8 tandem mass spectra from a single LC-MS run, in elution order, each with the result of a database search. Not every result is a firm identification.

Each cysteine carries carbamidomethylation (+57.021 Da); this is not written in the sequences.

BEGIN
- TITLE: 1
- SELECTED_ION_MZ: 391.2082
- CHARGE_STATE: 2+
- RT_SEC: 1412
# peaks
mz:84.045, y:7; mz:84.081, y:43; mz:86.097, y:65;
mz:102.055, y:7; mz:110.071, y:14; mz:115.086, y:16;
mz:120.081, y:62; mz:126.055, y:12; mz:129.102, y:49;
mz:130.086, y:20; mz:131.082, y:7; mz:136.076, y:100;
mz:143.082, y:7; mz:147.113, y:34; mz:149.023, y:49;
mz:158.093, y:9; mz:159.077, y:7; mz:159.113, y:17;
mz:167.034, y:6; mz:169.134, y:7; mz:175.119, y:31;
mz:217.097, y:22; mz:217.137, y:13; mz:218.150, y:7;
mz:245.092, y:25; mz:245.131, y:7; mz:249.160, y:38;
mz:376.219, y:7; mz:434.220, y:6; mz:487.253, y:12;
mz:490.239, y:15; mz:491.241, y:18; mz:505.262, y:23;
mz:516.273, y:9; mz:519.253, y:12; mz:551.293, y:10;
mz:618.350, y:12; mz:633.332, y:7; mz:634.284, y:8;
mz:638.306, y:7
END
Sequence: YIEGTAK
P(correct): 98%
Explained intensity: 51% | Bonds covered: 5 of 6
Fragment matches:
136.076  imm(Y)
86.097  imm(L/I)
129.102  y1-H2O
84.081  imm(K-NH3)
249.160  a2
147.113  y1
505.262  y5
130.086  y1-NH3
487.253  y5-H2O
618.350  y6
376.219  y4
84.045  imm(E-H2O)
218.150  y2
102.055  imm(E)

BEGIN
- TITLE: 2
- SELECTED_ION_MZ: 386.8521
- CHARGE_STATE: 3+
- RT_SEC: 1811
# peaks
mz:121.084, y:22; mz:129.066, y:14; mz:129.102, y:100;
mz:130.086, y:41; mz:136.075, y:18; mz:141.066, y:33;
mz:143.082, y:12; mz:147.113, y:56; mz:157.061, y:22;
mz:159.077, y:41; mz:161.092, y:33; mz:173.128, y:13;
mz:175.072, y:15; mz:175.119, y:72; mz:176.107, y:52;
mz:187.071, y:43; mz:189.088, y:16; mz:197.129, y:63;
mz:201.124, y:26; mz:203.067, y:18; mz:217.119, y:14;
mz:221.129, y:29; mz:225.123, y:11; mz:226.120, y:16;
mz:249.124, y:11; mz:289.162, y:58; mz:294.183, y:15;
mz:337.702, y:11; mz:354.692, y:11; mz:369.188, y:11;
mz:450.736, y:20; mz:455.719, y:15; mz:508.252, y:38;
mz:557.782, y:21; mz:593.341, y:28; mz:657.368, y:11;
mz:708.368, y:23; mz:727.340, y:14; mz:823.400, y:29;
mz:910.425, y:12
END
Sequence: FTSDDGNKFK
P(correct): 99%
Explained intensity: 33% | Bonds covered: 6 of 9
Fragment matches:
129.102  y1-H2O
147.113  y1
130.086  y1-NH3
221.129  a2
823.400  y7
593.341  y5
708.368  y6
294.183  y2
455.719  y8^2
910.425  y8
354.692  y6^2
249.124  b2

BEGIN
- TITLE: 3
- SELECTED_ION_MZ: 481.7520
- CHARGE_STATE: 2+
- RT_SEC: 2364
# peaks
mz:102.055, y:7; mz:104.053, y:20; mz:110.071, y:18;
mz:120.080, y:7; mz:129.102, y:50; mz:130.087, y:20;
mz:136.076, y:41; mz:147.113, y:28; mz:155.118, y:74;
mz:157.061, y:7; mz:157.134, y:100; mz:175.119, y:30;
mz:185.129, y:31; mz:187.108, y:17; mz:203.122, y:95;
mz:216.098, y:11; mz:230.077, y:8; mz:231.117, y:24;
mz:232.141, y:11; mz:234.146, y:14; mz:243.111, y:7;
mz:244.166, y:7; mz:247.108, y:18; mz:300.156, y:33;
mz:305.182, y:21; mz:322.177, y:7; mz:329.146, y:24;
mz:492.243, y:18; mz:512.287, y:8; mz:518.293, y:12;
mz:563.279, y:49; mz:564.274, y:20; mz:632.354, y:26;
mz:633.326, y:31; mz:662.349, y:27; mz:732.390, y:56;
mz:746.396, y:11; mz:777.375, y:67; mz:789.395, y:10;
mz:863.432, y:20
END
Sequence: VMVDNVASK
P(correct): 99%
Explained intensity: 38% | Bonds covered: 7 of 8
Fragment matches:
203.122  a2
732.390  y7
129.102  y1-H2O
633.326  y6
147.113  y1
329.146  internal-VDN
231.117  b2
305.182  y3
863.432  y8
130.087  y1-NH3
104.053  imm(M)
234.146  y2
518.293  y5

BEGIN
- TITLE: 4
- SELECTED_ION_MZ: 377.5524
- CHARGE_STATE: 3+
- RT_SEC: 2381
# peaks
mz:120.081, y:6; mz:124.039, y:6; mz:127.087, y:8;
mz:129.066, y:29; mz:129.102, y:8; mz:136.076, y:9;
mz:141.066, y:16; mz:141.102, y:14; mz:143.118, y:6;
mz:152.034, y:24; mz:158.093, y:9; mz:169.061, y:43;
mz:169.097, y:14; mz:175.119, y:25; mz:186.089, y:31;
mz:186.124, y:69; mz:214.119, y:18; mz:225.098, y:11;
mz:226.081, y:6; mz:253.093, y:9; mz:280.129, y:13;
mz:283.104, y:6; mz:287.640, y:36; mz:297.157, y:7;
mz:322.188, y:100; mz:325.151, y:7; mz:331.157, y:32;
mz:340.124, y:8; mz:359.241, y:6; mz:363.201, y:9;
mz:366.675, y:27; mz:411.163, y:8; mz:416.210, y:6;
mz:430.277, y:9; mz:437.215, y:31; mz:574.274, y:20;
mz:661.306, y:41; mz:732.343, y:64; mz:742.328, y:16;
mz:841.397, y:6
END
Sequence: RIFTIHTSR
P(correct): 85%
Next best: other, probability 15%
Explained intensity: 7% | Bonds covered: 2 of 8
Fragment matches:
175.119  y1
363.201  y3
158.093  y1-NH3
127.087  b2-NH3^2
120.081  imm(F)

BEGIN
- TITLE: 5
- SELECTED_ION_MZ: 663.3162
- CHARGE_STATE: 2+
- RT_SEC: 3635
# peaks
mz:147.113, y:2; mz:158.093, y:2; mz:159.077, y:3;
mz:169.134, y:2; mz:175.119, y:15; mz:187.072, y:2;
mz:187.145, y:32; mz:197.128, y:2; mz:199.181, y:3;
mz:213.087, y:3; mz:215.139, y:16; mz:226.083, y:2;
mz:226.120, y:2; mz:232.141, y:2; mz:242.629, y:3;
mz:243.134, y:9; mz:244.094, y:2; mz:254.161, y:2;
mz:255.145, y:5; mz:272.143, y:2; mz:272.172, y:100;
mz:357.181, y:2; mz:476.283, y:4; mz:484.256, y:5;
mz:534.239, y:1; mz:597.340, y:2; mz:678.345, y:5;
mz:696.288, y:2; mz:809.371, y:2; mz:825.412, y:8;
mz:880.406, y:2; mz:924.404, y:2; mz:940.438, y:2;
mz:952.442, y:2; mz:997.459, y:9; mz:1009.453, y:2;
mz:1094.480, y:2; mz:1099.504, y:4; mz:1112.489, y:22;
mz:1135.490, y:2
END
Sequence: TLNGDFSDTTVR
P(correct): 90%
Explained intensity: 34% | Bonds covered: 7 of 11
Fragment matches:
187.145  a2
215.139  b2
175.119  y1
997.459  y9
825.412  y7
678.345  y6
476.283  y4
940.438  y8
158.093  y1-NH3
1094.480  y10-NH3
197.128  b2-H2O

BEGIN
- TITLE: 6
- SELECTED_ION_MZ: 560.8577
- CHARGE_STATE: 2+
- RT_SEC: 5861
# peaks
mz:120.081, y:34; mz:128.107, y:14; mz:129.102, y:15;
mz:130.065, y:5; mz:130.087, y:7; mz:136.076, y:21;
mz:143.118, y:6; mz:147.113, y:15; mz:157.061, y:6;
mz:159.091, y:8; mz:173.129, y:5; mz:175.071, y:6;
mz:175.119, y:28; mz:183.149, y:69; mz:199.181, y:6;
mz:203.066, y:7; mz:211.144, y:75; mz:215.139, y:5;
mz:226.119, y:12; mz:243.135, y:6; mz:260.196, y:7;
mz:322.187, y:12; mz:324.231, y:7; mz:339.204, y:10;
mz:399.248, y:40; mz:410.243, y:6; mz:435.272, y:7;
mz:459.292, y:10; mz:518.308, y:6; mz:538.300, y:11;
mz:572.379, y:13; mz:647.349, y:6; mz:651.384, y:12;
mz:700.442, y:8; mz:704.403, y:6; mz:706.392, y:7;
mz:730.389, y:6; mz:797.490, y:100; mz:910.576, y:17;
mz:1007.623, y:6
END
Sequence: LPLPQLAQLK
P(correct): 99%
Explained intensity: 68% | Bonds covered: 8 of 9
Fragment matches:
797.490  y7
211.144  b2
183.149  a2
399.248  y7^2
910.576  y8
147.113  y1
129.102  y1-H2O
572.379  y5
651.384  internal-PQLAQL
226.119  internal-PQ
538.300  internal-PQLAQ
339.204  internal-LPQ
459.292  y4
700.442  y6
324.231  b3
130.087  y1-NH3
260.196  y2
410.243  internal-PQLA
1007.623  y9

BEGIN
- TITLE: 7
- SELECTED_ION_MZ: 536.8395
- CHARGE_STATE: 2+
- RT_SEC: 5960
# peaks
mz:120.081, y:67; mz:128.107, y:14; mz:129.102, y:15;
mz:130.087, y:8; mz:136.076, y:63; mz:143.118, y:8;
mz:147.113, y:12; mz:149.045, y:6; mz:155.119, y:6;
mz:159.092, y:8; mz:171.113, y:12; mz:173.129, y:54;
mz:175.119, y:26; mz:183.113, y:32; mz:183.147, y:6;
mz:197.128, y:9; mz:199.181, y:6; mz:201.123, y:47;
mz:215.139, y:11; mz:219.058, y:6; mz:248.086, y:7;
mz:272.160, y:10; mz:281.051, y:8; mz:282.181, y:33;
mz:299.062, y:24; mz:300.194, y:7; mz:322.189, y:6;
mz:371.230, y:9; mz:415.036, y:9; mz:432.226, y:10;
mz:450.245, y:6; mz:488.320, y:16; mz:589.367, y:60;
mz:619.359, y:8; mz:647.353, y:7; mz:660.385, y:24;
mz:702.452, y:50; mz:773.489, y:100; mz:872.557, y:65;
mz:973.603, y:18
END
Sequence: VTVAITSLLR
P(correct): 99%
Explained intensity: 63% | Bonds covered: 7 of 9
Fragment matches:
773.489  y7
872.557  y8
589.367  y5
173.129  a2
702.452  y6
201.123  b2
282.181  b3-H2O
183.113  b2-H2O
175.119  y1
973.603  y9
488.320  y4
171.113  internal-VA
215.139  internal-IT
272.160  internal-TVA
197.128  internal-IT-H2O
371.230  b4
143.118  internal-VA-CO
300.194  b3

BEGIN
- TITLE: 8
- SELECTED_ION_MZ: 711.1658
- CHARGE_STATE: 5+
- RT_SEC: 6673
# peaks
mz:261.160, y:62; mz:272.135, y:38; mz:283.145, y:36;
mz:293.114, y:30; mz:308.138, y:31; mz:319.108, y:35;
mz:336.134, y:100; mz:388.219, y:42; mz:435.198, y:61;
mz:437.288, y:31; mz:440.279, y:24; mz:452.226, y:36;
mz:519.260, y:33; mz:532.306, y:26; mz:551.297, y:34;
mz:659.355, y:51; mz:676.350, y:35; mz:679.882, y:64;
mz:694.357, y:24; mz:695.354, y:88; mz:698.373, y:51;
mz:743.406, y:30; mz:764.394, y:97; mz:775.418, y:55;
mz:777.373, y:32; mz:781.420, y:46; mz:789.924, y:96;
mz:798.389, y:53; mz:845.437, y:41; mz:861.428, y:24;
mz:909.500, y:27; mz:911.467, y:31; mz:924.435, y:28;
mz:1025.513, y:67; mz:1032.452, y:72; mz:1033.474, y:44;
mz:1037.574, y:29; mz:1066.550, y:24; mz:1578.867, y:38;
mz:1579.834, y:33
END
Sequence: TVSACLSAFLFYEQEKVPPIFVNLNEDHKR
P(correct): 60%
Next best: other, probability 40%
Fragment matches:
789.924  y13^2
1025.513  y8
798.389  y6
781.420  y13-NH3^2
1578.867  y13
911.467  y7
440.279  y3

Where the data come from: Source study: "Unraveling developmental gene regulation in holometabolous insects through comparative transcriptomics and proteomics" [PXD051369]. Organism of origin: Bombyx mori. Sample conditions: material: whole animal; time: egg, freshly laid (white); stage: egg. Enzyme used for proteolysis: trypsin. MS2 spectra: HCD, acquired on Orbitrap Exploris 480.